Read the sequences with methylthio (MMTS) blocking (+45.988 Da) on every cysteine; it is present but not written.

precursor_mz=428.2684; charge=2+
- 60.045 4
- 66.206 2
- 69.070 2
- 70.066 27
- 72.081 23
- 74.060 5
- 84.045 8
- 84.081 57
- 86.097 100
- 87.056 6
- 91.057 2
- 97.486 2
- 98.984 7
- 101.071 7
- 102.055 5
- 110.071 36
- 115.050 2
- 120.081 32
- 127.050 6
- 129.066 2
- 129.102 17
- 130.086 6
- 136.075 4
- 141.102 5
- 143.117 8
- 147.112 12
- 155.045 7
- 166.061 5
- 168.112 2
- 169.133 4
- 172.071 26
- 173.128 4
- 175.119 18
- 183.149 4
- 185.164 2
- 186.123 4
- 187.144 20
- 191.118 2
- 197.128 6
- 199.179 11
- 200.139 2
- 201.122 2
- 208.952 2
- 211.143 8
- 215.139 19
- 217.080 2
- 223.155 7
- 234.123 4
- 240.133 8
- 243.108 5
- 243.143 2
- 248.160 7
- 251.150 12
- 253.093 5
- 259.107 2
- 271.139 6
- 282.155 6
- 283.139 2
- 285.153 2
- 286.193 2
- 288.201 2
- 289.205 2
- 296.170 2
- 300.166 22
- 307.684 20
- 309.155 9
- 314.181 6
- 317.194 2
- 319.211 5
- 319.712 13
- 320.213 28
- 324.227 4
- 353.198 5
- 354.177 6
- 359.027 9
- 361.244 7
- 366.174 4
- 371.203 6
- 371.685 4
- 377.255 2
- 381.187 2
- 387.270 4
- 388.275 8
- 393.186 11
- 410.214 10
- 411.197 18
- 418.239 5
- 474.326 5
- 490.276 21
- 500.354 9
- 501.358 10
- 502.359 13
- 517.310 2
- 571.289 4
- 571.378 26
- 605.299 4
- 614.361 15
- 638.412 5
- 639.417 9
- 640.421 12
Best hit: GNLPLLTK
Est. probability: 99%
Elemental formula: C39H70N10O11
Precursor mass error: -0.4 ppm
Explained intensity: 33%
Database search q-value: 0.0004
Source protein: rDNA transcriptional regulator POL5 (POL5, P39985)
Organism: Saccharomyces cerevisiae
Order not shown by the fragments: G1-N2
Marked peaks: 86.097 immonium L/I; 84.081 immonium K-NH3; 70.066 immonium P; 172.071 b2; 571.378 y5; 129.102 y1-H2O; 147.112 y1; 361.244 y3; 248.160 y2; 155.045 b2-NH3; 87.056 immonium N; 130.086 y1-NH3; 74.060 immonium T; 474.326 y4; 324.227 internal LPL; 286.193 y5++; 285.153 b3

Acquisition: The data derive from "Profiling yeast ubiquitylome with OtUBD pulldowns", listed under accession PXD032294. Sample source (organism): Saccharomyces cerevisiae. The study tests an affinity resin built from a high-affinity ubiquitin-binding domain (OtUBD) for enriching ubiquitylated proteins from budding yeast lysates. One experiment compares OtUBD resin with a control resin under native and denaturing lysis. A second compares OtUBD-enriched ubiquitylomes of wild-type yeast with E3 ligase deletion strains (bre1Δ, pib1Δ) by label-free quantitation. Recorded for this sample: material: whole cell lysate, affinity pulldown eluate; medium: YPD; time: mid-exponential phase. The proteins underwent trypsin digestion. Source instrument: Q Exactive.